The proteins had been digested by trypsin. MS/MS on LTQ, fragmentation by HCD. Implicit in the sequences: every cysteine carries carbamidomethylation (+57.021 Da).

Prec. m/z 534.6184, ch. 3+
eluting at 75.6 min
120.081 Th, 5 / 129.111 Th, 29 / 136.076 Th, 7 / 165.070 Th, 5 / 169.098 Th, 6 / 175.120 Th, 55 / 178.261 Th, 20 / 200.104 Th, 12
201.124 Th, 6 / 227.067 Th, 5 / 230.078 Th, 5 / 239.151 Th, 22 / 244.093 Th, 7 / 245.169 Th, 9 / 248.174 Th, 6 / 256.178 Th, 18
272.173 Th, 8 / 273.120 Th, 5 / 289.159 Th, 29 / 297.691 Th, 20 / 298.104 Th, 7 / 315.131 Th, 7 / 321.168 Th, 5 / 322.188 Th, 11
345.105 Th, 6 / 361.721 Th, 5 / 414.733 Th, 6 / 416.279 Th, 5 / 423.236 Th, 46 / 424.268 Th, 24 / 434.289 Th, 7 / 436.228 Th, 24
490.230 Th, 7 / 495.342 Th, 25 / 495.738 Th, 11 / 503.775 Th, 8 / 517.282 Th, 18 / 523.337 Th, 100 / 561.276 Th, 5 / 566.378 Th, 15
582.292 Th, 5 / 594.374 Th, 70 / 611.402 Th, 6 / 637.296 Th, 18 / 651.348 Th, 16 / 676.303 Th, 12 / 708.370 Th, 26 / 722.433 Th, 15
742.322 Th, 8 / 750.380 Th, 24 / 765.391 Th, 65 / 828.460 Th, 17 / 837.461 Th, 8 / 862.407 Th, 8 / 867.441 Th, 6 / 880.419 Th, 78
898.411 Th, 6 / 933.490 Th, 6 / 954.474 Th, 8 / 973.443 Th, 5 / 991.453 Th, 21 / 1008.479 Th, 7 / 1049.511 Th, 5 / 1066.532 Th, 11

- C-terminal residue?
  Arginine, R.

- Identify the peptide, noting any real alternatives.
  VRPAVAQDGGDITFR
Estimated confidence: almost certain
Next best: none close

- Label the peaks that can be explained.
  120.081 immonium F, 169.098 int(PA), 175.120 y1, 200.104 int(AQ), 230.078 int(DGG), 239.151 b2-NH3, 244.093 int(QD), 256.178 b2, 297.691 b6(2+), 315.131 int(AQD), 322.188 y2, 345.105 int(DGGD), 361.721 b7(2+), 423.236 y3, 424.268 b4, 495.342 a5, 495.738 y9-H2O(2+), 523.337 b5, 566.378 a6, 582.292 int(PAVAQD), 594.374 b6, 651.348 y5, 708.370 y6, 722.433 b7, 765.391 y7, 837.461 b8, 862.407 y8-H2O, 880.419 y8, 933.490 b10-H2O, 991.453 y9-NH3, 1008.479 y9, 1049.511 b11-NH3, 1066.532 b11

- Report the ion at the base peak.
  Assignment for m/z 523.337: b5, i.e. the first 5 residues (VRPAV), charge 1+.

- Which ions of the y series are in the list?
  y1, y2, y3, y5, y6, y7, y8 and y9.

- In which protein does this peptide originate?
  Nitrogen fixation protein (nifUch1, Q2KD83), residues 128 to 142.

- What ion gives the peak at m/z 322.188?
  It is y2 at m/z 322.188: the last 2 residues (FR), charge 1+.